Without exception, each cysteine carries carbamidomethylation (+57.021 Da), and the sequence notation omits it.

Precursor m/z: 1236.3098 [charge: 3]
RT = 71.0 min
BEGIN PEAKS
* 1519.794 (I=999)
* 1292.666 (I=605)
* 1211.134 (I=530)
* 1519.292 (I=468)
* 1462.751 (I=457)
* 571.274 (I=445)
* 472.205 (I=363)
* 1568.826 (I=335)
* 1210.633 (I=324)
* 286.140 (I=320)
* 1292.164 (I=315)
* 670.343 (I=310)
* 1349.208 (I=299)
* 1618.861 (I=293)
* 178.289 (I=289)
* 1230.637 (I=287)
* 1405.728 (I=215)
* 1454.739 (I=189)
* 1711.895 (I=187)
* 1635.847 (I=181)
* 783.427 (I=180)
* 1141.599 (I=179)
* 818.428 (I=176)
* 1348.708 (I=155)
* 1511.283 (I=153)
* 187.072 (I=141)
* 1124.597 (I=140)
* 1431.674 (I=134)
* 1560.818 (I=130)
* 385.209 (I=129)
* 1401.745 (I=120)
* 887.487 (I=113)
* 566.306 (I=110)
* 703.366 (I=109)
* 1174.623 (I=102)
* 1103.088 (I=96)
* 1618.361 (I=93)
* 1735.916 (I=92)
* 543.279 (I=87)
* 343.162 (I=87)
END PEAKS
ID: DAVGEVVLNNLYSQTQLQVSFGINMVALHHGQPK
Assignment confidence: confident
Chemical formula: C164H260N46O50S
Theoretical neutral mass: 3705.8937 Da
Matched intensity: 85%
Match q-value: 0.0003
Protein match: DNA gyrase subunit A (gyrA, P0AES4)
Location: 310-343
Precursor neutral mass: 3705.908 Da
Residues whose order the peaks leave open: D1-A2, S13-Q14, T15-V19, S20-F21, G22-V26, A27-L28, H30-K34
Identified fragments: 566.306 (y5) | 703.366 (y6) | 887.487 (y8) | 1401.745 (y13) | 1635.847 (y15) | 818.428 (y15++) | 1103.088 (y20++) | 1210.633 (y22++) | 1292.164 (y23++) | 1348.708 (y24++) | 1405.728 (y25++) | 1462.751 (y26++) | 1519.292 (y27++) | 1568.826 (y28++) | 1618.361 (y29++) | 187.072 (b2) | 286.140 (b3) | 343.162 (b4) | 472.205 (b5) | 571.274 (b6) | 670.343 (b7) | 783.427 (b8) | 1124.597 (b11) | 543.279 (a6) | 1230.637 (precursor-NH3+++) | 385.209 (int VGEV) | 1211.134 (y22++ M+1) | 1292.666 (y23++ M+1) | 1349.208 (y24++ M+1) | 1519.794 (y27++ M+1) | 1618.861 (y29++ M+1)

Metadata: This one is from Escherichia coli. Recorded for this sample: fraction: peptide SEC fraction 5. Peptides were produced with trypsin as the protease. Recorded with HCD fragmentation (instrument: Orbitrap Fusion Lumos).